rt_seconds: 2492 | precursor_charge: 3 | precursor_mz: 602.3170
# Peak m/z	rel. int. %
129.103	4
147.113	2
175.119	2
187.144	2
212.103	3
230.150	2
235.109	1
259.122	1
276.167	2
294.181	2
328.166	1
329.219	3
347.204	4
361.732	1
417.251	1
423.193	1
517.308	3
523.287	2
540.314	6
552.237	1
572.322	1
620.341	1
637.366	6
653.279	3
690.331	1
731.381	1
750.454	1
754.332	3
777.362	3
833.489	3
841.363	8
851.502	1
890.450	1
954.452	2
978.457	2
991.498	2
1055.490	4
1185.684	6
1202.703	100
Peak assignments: 129.103 [y1-H2O] | 147.113 [y1] | 212.103 [y3++] | 230.150 [b2] | 329.219 [b3] | 417.251 [b8-H2O++] | 423.193 [y3] | 517.308 [b10-H2O++] | 523.287 [b5-NH3] | 540.314 [b5] | 552.237 [y4] | 620.341 [b6-NH3] | 637.366 [b6] | 653.279 [y5] | 690.331 [y12++] | 750.454 [b7] | 754.332 [y6] | 777.362 [y7-CH4SO] | 833.489 [b8-H2O] | 841.363 [y7] | 851.502 [b8] | 890.450 [y8-CH4SO] | 954.452 [y8] | 991.498 [y9-CH4SO] | 1055.490 [y9]
Candidates, best first:
1. TKVPNPLTISTTEM(+15.99)EK: secure
Modifications: oxidation on M14; Molecular formula: C77H133N19O28S; Monoisotopic mass: 1803.9288 Da; Cleavages seen: 13 of 15; From protein: Merozoite surface protein 1 (MSP1, Q8I0U8); Location: 986-1001; Observed mass: 1803.929 Da; Residues the ladder does not order: T1-K2, M14-E15

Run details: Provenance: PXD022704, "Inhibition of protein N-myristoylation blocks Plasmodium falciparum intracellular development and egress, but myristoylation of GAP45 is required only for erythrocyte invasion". The origin of the sample is Plasmodium falciparum 3D7. Recorded for this sample: strain: 3D7; material: schizont-stage parasites (saponin-lysed infected erythrocytes); treatment: vehicle (DMSO); time: 11 hours labelling, 34 to 45 hours post-invasion; medium: RPMI 1640 with Albumax II; extract: YnMyr-labelled proteins, neutravidin enriched. enzyme=trypsin. The instrument in this experiment was Q Exactive.